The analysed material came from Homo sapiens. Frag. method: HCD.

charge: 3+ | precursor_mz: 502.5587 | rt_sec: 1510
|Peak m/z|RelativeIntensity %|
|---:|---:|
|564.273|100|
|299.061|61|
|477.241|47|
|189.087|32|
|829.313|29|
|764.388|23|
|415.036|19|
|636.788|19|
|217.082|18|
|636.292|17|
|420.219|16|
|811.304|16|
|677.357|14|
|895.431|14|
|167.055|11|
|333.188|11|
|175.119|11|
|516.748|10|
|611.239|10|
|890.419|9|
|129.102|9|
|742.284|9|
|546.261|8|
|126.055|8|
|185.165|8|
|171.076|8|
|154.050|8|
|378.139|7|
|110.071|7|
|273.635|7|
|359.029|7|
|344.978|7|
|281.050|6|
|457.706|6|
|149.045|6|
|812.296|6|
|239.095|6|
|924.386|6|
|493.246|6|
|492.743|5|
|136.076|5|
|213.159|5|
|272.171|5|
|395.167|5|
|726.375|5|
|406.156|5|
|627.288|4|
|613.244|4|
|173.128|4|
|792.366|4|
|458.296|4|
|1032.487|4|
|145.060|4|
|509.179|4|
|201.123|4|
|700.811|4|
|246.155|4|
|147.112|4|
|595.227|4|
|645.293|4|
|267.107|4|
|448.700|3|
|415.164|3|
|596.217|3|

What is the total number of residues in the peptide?
Number of residues: 14.

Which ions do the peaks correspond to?
175.119 is y1 | 246.155 is y2 | 333.188 is y3 | 420.219 is y4 | 477.241 is y5 | 564.273 is y6 | 677.357 is y7 | 764.388 is y8 | 895.431 is y9 | 1032.487 is y10 | 516.748 is y10 2+ | 645.293 is y12 2+ | 217.082 is b2 | 611.239 is b5 | 742.284 is b6 | 829.313 is b7 | 415.164 is b7 2+ | 546.261 is y6-H2O | 273.635 is y6-H2O 2+ | 636.292 is y12-H2O 2+ | 636.788 is y12-NH3 2+ | 700.811 is y13-H2O 2+ | 811.304 is b7-H2O | 406.156 is b7-H2O 2+ | 924.386 is b8-H2O | 189.087 is a2 | 145.060 is internal SG | 173.128 is internal SI-CO | 201.123 is internal SI | 267.107 is internal EH | 395.167 is internal QEH | 110.071 is imm(H)

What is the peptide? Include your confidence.
* SEQEHMSISGSSAR, probability 99%

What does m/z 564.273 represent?
Ion y6 is the peak at m/z 564.273: the last 6 residues (SGSSAR), charge 1+.

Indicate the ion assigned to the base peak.
The peak at m/z 564.273 comes from y6, that is, the last 6 residues (SGSSAR), charge 1+.

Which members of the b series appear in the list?
b2, b5, b6 and b7.

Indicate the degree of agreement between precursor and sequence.
theoretical_mz=502.5598; error=-2.2 ppm.